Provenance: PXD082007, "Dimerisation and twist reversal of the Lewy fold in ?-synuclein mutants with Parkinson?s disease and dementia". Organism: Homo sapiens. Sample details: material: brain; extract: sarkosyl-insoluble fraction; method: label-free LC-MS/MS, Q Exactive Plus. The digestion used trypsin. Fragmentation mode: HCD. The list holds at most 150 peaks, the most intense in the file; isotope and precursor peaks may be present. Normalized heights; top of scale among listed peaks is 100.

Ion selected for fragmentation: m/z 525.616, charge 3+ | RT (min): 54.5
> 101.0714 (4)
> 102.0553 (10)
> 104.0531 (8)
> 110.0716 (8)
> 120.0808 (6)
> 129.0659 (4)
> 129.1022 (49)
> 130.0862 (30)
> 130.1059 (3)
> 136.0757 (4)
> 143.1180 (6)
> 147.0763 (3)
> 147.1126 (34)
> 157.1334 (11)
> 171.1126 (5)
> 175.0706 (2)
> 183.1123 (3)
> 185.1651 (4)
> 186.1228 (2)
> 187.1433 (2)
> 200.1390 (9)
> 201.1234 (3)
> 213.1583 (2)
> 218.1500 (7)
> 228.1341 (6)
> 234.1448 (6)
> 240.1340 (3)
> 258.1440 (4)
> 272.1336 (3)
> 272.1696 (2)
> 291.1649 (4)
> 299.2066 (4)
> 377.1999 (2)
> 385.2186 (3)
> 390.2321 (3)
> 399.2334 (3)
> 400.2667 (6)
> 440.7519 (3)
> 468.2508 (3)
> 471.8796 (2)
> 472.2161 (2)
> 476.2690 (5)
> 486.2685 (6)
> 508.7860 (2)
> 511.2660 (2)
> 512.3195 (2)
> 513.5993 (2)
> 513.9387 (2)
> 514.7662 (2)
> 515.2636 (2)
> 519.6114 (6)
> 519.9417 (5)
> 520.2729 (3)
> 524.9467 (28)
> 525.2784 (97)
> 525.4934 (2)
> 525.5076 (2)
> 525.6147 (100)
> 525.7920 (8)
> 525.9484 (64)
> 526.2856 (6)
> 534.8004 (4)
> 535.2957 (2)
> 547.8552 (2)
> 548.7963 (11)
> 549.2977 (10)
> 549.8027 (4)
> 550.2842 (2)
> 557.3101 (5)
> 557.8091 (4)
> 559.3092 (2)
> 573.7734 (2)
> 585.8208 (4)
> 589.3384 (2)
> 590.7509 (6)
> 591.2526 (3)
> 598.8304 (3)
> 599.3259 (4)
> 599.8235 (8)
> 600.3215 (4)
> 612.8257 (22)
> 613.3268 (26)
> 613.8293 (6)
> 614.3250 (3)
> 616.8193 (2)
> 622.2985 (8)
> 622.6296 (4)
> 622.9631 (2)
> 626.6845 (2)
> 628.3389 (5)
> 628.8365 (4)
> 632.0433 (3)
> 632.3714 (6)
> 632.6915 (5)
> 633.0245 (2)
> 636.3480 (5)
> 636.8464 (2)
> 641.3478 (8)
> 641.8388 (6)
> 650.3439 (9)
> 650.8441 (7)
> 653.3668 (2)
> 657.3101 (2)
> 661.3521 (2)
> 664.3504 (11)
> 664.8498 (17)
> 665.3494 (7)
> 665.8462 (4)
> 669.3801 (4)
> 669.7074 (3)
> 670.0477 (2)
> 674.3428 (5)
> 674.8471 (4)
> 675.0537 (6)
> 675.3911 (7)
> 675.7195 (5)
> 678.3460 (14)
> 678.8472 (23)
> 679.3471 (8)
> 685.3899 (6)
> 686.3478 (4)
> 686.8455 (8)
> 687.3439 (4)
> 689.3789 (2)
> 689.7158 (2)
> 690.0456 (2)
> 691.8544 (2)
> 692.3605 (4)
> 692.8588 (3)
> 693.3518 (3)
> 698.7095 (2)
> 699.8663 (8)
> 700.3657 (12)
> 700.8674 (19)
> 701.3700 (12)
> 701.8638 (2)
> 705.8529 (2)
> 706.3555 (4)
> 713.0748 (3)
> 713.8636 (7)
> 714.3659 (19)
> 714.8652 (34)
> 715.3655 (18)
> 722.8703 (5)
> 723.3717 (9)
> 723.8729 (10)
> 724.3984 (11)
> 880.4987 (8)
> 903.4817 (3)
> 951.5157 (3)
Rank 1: RELIEC(+57.02)ARAVTEK
Conf.: 95%
Could also be: n/a
Formula: C65H115N21O22S
Monoisotopic mass: 1573.8246 Da
Taxon: Homo sapiens
Residues the ladder does not order: R1-L3, E5-R8
Peak annotations: 525.61: precursor+++; 525.95: precursor+++ isotope; 129.10: y1-H2O+; 714.87: b12++; 147.11: y1+; 130.09: y1-NH3+; 700.87: y12-H2O++; 715.37: b12++ isotope; 701.37: y12-H2O++ isotope; 102.06: immonium E; 650.34: b11++; 599.82: b10++; 650.84: b11++ isotope; 519.61: precursor-H2O+++; 526.29: precursor+++ 2nd isotope; 685.39: y6-H2O+; 519.94: precursor-H2O+++ isotope; 476.27: y4+; 258.14: y2-H2O+; 706.36: b12-NH3++; 600.32: b10++ isotope; 520.27: precursor-H2O+++ 2nd isotope; 130.11: y1-H2O+ isotope; 399.23: b3+; 550.28: b9++; 514.77: b8++; 705.85: b12-H2O++; 377.20: y3+; 515.26: b8++ isotope; 512.32: b4+